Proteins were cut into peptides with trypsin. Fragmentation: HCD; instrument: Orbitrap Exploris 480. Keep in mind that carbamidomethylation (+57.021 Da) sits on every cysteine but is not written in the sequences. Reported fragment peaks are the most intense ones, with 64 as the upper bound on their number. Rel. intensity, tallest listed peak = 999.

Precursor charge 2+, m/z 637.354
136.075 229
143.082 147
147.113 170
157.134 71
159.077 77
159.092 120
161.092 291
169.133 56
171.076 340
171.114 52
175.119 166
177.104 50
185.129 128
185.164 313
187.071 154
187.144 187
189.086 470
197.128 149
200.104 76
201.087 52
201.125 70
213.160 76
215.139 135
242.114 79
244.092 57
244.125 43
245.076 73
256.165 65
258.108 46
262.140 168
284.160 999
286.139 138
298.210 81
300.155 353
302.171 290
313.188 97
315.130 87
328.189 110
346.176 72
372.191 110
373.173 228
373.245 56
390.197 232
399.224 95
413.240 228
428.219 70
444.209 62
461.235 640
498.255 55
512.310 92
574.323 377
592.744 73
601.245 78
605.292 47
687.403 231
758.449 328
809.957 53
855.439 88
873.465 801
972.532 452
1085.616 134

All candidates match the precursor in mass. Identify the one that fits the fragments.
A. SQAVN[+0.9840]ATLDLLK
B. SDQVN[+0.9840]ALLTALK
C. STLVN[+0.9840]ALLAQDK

Answer: C, STLVN[+0.9840]ALLAQDK. Matched b and y ions per candidate: 1 for A, 1 for B and 12 for C.

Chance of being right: 0.99
Interpreted peaks: y1 147.113, y2 262.140, y3 390.197, y4 461.235, y5 574.323, y6 687.403, y7 758.449, y8 873.465, y9 972.532, y10 1085.616, b2 189.086, b3 302.171, y2-H2O 244.125, y3-H2O 372.191, y3-NH3 373.173, y4-NH3 444.209, b2-H2O 171.076, b3-H2O 284.160, b5-H2O 498.255, a2 161.092, int(AL-CO) 157.134, int(N[+0.9840]A-CO) 159.077, int(AL) 185.129, int(LV-CO) 185.164, int(N[+0.9840]A) 187.071, int(TL-CO) 187.144, int(TL-H2O) 197.128, int(AQ) 200.104, int(LV) 213.160, int(TL) 215.139, int(QD) 244.092, int(VN[+0.9840]A) 286.139, int(ALL) 298.210, int(N[+0.9840]AL) 300.155, int(LAQ) 313.188, int(AQD) 315.130, int(LVN[+0.9840]A) 399.224, int(N[+0.9840]ALL) 413.240